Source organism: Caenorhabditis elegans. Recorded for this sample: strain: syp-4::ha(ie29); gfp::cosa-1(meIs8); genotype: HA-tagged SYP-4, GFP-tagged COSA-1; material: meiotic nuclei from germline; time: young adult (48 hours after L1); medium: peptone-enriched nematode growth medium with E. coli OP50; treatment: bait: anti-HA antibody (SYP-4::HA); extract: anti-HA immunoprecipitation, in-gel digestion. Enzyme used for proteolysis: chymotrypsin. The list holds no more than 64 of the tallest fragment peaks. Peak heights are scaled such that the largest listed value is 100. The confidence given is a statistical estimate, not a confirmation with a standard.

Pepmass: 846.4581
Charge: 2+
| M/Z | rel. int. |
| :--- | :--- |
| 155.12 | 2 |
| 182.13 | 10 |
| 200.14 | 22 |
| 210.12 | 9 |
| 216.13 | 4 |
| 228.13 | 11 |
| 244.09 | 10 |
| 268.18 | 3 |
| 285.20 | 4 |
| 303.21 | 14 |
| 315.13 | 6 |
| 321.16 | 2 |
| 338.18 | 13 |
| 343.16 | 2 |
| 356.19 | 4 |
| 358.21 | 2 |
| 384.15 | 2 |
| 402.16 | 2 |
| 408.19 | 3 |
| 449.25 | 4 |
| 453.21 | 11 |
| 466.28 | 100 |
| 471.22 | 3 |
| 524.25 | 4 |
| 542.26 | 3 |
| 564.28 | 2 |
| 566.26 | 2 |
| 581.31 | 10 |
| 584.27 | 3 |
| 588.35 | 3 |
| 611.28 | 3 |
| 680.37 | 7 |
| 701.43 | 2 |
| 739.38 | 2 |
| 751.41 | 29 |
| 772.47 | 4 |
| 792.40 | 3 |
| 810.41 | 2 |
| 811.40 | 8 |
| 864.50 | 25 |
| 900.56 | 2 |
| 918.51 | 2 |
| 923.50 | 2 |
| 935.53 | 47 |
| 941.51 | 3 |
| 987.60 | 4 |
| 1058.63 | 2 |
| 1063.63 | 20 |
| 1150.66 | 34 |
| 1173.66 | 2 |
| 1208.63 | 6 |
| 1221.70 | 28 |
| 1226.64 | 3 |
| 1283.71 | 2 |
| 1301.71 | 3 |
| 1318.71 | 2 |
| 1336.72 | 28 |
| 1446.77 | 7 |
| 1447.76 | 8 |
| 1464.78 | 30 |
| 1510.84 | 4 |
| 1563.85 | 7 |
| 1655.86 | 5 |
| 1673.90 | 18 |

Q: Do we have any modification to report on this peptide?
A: No modifications to list.

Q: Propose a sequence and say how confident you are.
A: QVQDASKAIAVDKRY
Match probability: 0.99

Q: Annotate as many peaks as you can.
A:
200.14,a2
210.12,b2-H2O
216.13,internal-SK
228.13,b2
244.09,internal-QD
285.20,internal-KR
315.13,internal-QDA
321.16,y2-NH3
338.18,y2
343.16,internal-VQD
356.19,b3
358.21,internal-ASKA
402.16,internal-QDAS
449.25,y3-NH3
453.21,b4-H2O
466.28,y3
471.22,b4
524.25,b5-H2O
542.26,b5
564.28,y4-NH3
581.31,y4
611.28,b6-H2O
680.37,y5
739.38,b7-H2O
751.41,y6
810.41,b8-H2O
811.40,b8-NH3
864.50,y7
918.51,y8-NH3
923.50,b9-H2O
935.53,y8
941.51,b9
1063.63,y9
1150.66,y10
1208.63,b12-H2O
1221.70,y11
1226.64,b12
1318.71,y12-H2O
1336.72,y12
1446.77,y13-H2O
1447.76,y13-NH3
1464.78,y13
1510.84,b14
1563.85,y14

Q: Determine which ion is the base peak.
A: m/z 466.28 is assigned as y3, that is, the last 3 residues (KRY), charge 1+.

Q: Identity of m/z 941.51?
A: m/z 941.51 represents b9, namely the first 9 residues (QVQDASKAI), charge 1+.